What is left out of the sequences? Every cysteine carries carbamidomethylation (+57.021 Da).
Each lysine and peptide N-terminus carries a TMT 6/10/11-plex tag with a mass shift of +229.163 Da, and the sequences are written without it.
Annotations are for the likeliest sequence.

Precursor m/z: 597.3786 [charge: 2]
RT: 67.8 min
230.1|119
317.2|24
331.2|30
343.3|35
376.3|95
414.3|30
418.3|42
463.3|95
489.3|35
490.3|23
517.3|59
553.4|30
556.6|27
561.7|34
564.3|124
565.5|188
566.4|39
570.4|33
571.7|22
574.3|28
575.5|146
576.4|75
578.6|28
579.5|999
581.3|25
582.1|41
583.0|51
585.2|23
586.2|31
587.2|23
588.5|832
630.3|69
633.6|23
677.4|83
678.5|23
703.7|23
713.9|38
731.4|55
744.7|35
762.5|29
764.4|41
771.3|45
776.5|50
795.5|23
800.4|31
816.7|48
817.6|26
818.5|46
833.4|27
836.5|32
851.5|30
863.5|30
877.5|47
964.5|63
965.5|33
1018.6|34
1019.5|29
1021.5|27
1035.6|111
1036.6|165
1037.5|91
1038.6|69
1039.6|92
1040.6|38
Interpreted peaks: 376.3: y_1, 463.3: y_2, 564.3: y_3, 677.4: y_4, 764.4: y_5, 851.5: y_6, 343.3: b_1, 517.3: b_3, 630.3: b_4, 731.4: b_5, 818.5: b_6, 833.4: y_6-H2O, 800.4: b_6-H2O, 489.3: a_3, 588.5: precursor-H2O^2, 678.5: y_4 isotope
Putative peptide: LSSLTSK (confidence 98%)
Modified residues: only the fixed ones
Formula: C47[13C]8H98N10[15N]2O16
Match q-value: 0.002
Protein match: IgM heavy chain variable region (K7TH43)
Taxon: Mus musculus
Neutral mass: 1192.743 Da

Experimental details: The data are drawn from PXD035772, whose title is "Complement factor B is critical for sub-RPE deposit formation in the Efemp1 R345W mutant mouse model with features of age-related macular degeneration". Sample: Mus musculus. The peptides come from proteins digested with trypsin. Spectra from Orbitrap Fusion Lumos, fragmentation method CID. Fragment masses are of low resolution, good to about 0.5 m/z.